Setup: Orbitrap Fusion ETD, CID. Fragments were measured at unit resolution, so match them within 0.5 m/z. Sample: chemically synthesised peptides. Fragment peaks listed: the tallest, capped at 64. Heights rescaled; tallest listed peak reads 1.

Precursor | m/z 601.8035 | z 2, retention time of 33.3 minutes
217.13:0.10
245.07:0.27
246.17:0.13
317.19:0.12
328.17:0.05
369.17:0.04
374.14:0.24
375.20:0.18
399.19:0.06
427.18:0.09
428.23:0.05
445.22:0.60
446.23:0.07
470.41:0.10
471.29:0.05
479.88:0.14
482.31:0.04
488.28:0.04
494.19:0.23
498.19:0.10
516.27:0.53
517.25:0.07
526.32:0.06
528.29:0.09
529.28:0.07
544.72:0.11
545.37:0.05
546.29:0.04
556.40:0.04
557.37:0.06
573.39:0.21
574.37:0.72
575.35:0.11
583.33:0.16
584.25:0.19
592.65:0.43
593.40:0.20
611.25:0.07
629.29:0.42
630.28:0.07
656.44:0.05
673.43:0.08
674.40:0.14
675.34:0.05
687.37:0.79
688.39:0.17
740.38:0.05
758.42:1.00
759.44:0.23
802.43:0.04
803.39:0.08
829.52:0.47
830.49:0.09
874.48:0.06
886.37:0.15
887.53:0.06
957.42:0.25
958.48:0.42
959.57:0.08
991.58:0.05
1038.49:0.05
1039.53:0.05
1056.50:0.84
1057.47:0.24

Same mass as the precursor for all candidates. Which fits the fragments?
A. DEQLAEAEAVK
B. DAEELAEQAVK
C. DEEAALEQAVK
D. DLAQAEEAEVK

Choice C (DEEAALEQAVK). Matches among the b and y ions: 13 for A, 11 for B, 17 for C and 8 for D.

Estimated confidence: secure, 99%
Identified fragments: {"a2": 217.13, "b2": 245.07, "y2": 246.17, "y3": 317.19, "b3": 374.14, "b4-H2O": 427.18, "y4 or b4": 445.22, "y9++": 479.88, "a5": 488.28, "b5-H2O": 498.19, "b5": 516.27, "b5 iso1": 517.25, "y5-H2O": 556.40, "y5-NH3": 557.37, "y5": 574.37, "y5 iso1": 575.35, "precursor-H2O++": 592.65, "b6-H2O": 611.25, "b6": 629.29, "b6 iso1": 630.28, "y6": 687.37, "y6 iso1": 688.39, "y7": 758.42, "y7 iso1": 759.44, "y8": 829.52, "y8 iso1": 830.49, "b8": 886.37, "b8 iso1": 887.53, "b9": 957.42, "y9": 958.48, "y9 iso1": 959.57, "b10-H2O": 1038.49, "b10": 1056.50, "b10 iso1": 1057.47}